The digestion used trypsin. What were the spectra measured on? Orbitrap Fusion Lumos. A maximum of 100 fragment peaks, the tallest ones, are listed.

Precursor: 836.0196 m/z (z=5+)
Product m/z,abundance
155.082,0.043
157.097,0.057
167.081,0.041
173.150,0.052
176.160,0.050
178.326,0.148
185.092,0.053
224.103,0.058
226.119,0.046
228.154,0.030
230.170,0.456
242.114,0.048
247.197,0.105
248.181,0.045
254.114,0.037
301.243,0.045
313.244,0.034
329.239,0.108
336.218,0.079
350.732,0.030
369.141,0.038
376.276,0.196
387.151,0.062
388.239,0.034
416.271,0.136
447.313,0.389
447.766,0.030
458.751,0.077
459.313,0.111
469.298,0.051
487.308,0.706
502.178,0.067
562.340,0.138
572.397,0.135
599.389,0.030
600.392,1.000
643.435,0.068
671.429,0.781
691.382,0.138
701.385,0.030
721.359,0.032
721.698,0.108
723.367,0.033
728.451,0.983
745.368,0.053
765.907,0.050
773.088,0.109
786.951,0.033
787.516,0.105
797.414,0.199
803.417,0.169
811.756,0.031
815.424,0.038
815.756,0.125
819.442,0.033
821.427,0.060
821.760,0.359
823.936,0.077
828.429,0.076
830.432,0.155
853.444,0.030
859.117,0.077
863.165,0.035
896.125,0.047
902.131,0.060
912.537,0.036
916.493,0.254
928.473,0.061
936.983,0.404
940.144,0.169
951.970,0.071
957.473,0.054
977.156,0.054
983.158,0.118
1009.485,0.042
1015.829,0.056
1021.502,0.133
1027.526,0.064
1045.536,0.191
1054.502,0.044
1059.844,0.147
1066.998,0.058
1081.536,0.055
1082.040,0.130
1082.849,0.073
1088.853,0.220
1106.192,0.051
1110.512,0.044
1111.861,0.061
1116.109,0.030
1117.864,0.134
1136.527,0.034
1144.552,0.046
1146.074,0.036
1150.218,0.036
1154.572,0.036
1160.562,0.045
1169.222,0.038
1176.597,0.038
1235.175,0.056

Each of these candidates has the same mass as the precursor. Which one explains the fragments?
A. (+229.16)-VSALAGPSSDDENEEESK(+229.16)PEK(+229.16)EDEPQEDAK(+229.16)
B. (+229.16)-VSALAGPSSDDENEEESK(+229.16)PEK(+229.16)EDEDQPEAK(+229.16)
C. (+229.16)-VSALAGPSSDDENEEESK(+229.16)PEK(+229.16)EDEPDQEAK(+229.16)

Answer: A

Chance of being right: 99%
Fragment assignments: 376.28: y1; 447.31: y2; 562.34: y3; 691.38: y4; 819.44: y5; 916.49: y6; 458.75: y6++; 1045.54: y7; 1160.56: y8; 823.94: y10++; 936.98: y12++; 773.09: y14+++; 859.12: y16+++; 902.13: y17+++; 940.14: y18+++; 983.16: y19+++; 1021.50: y20+++; 1059.84: y21+++; 1088.85: y22+++; 1117.86: y23+++; 1150.22: y24+++; 1169.22: y25+++; 329.24: b1; 416.27: b2; 487.31: b3; 600.39: b4; 671.43: b5; 728.45: b6; 912.54: b8; 1027.53: y7-H2O; 815.42: y10-NH3++; 928.47: y12-NH3++; 469.30: b3-H2O; 301.24: a1; 459.31: a3; 572.40: a4; 643.44: a5; 155.08: int. GP; 157.10: int. PS-CO; 167.08: int. PS-H2O; 185.09: int. PS; 224.10: int. GPS-H2O; 226.12: int. PQ; 242.11: int. GPS; 387.15: int. PSSD; 502.18: int. ENEE; 828.43: int. PEK(+229.16)ED; 957.47: int. PEK(+229.16)EDE; 230.17: whole tag